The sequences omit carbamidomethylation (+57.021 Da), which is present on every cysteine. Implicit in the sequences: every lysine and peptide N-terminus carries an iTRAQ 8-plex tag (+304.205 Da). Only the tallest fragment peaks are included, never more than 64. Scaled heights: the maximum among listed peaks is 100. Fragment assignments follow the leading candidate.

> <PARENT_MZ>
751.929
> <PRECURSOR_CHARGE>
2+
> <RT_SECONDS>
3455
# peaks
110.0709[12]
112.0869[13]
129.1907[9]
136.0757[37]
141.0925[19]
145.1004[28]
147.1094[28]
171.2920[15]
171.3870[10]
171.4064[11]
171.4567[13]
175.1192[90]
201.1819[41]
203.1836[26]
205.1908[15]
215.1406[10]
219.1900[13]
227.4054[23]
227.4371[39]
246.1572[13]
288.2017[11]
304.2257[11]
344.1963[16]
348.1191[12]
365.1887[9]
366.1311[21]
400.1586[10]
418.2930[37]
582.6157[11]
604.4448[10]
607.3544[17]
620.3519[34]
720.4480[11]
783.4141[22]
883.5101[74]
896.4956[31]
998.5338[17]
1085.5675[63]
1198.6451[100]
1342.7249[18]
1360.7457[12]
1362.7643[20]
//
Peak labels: 112.0869 R-NH3 immonium, 136.0757 Y immonium, 175.1192 y1, 215.1406 int. TL, 246.1572 y2, 348.1191 int. SDY-H2O, 366.1311 int. SDY, 418.2930 b1, 607.3544 y5, 620.3519 b3, 720.4480 y6, 783.4141 b4, 883.5101 y7, 896.4956 b5, 998.5338 y8, 1085.5675 y9
Possible identities:
1. LSDYLFTLAR: 99%
Elemental formula: C63[13C]7H111N16[15N]O19
Intensity explained: 49%
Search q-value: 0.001

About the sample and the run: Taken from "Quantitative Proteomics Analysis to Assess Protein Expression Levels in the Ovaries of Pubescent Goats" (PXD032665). This one is from Capra hircus. Sample conditions: strain: Anhui white goat; material: ovary; itraq mix: prepubertal and pubertal ovaries. Proteins were proteolysed with trypsin. Instrument | Q Exactive HF.